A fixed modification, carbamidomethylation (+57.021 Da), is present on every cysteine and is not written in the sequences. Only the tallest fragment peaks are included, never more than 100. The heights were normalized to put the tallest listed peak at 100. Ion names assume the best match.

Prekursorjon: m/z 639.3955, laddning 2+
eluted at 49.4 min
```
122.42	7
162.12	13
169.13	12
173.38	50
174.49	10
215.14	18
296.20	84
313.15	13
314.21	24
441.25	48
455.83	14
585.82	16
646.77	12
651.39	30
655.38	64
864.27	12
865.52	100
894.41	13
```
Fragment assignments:
b2+: 215.14
b3-H2O+: 296.20
internal PTN: 313.15
b3+: 314.21
internal PTNK: 441.25
internal PIPTNK: 651.39
y6+: 655.38
y8+: 865.52
Putative peptide: LTVVPIPTNKPV
Confidence: very likely, 90%
Other contenders: nothing close
Modifications: none; Chemical formula: C60H104N14O16; Precursor mass error: +0.8 ppm; Share of listed intensity explained: 70%; Backbone bonds with an ion: 4 of 11; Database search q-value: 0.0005; Taxon: Ferrimicrobium acidiphilum; Neutral mass: 1276.776 Da; Termini: one end was not made by the enzyme; Order not shown by the fragments: L1-T2, P5-I6, P7-V12

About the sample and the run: Taxonomy: Ferrimicrobium acidiphilum DSM 19497. Recorded for this sample: strain: DSM 19497; material: cells. Protease: trypsin. Which instrument and fragmentation? Orbitrap Fusion and HCD.